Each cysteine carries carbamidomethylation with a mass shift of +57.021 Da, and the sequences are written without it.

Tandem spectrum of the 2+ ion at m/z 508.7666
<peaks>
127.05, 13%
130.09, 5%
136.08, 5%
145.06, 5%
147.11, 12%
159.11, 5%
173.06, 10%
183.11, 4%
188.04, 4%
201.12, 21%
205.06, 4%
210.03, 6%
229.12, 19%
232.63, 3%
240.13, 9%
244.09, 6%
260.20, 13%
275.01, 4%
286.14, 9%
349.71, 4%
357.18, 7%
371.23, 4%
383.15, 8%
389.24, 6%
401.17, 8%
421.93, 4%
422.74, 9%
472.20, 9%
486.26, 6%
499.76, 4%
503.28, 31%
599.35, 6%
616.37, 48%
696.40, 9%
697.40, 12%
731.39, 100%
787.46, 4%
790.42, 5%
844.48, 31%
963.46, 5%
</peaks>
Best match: GDLDINEIK
Assignment confidence: secure, 99%
Mass error: +0.1 ppm
Explained intensity: 78%
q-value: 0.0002
From protein: Proline--tRNA ligase (proS, Q3ZZD0)
Protein positions: 295-303
Measured neutral mass: 1015.519 Da
Interpreted peaks: y6 731.39, y5 616.37, y7 844.48, y4 503.28, int. DL-CO 201.12, int. DL 229.12, y2 260.20, y1 147.11, b2 173.06, y7²⁺ 422.74, int. DINE 472.20, b3 286.14, b4-H2O 383.15, b4 401.17, int. INE 357.18, int. NE 244.09, y3 389.24, y4-NH3 486.26, a2 145.06, y1-NH3 130.09, prec-H2O²⁺ 499.76, y3-H2O 371.23

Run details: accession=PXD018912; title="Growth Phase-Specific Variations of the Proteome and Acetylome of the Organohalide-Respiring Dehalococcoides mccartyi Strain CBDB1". organism=Dehalococcoides mccartyi CBDB1. Sample conditions: strain: CBDB1; material: cells; medium: carbonate-buffered synthetic medium with acetate, hydrogen and 1,2,3-trichlorobenzene. Proteins were proteolysed with trypsin.